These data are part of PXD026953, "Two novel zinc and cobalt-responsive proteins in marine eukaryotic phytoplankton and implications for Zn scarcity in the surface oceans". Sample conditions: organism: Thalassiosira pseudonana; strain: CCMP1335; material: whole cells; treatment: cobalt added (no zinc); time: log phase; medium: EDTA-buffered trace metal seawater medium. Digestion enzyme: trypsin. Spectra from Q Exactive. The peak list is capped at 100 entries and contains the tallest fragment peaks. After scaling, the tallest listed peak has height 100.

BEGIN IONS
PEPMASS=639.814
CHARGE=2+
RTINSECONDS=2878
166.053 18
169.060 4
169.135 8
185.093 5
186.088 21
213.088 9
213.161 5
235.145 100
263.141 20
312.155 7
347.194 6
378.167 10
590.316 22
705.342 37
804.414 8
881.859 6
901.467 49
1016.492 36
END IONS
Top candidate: YVDPVDGSVAEK - confident, 99%
Formula: C56H87N13O21 | Theoretical neutral mass: 1277.6139 Da | Matched intensity: 83% | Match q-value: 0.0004 | Observed mass: 1277.613 Da | Stretches of unproven order: Y1-V2, G7-V9, A10-K12
Ion assignments:
347.194,y3
590.316,y6
705.342,y7
804.414,y8
901.467,y9
1016.492,y10
263.141,b2
378.167,b3
235.145,a2
185.093,internal DP-CO
213.088,internal DP
312.155,internal VDP